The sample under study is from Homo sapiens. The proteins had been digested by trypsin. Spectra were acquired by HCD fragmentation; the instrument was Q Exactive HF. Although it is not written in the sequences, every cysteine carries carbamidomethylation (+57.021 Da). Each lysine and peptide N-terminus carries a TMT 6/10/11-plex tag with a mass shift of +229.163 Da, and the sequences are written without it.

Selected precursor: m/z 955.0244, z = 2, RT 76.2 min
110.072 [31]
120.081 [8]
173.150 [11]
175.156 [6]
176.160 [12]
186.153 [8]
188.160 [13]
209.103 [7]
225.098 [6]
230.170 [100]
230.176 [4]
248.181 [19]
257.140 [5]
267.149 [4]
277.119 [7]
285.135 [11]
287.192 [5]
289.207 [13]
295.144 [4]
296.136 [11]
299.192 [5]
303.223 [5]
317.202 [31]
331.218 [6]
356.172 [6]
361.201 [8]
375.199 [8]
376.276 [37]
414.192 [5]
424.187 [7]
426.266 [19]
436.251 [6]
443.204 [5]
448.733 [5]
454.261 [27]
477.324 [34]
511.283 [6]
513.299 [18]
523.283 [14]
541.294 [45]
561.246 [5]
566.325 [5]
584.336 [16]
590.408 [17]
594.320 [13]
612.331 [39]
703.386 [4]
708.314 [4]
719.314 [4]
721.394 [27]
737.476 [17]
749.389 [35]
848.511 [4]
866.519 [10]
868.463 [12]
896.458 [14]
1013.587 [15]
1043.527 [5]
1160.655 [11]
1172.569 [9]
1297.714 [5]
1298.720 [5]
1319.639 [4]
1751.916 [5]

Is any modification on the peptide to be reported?
No, nothing to report.

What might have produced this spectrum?
SHSAHFFEFLTK
Confidence: 99%

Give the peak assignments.
immonium H: 110.072
immonium F: 120.081
internal AH: 209.103
internal HS: 225.098
whole tag: 230.170
internal HF-CO: 257.140
internal FF-CO: 267.149
internal FE: 277.119
internal HF: 285.135
a(1): 289.207
internal FF: 295.144
internal HSA: 296.136
b(1): 317.202
internal AHF: 356.172
y(1): 376.276
internal FFE: 424.187
a(2): 426.266
b(2)-H2O: 436.251
internal SAHF: 443.204
b(6) 2+: 448.733
b(2): 454.261
y(2): 477.324
a(3): 513.299
b(3)-H2O: 523.283
b(3): 541.294
internal HFFE: 561.246
a(4): 584.336
y(3): 590.408
b(4)-H2O: 594.320
b(4): 612.331
a(5): 721.394
y(4): 737.476
b(5): 749.389
y(5)-H2O: 848.511
y(5): 866.519
a(6): 868.463
b(6): 896.458
y(6): 1013.587
b(7): 1043.527
y(7): 1160.655
b(8): 1172.569
y(8): 1297.714
y(8) iso1: 1298.720
b(9): 1319.639

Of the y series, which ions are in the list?
y1, y2, y3, y4, y5, y6, y7 and y8.

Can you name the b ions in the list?
b1, b2, b3, b4, b5, b6, b7, b8 and b9.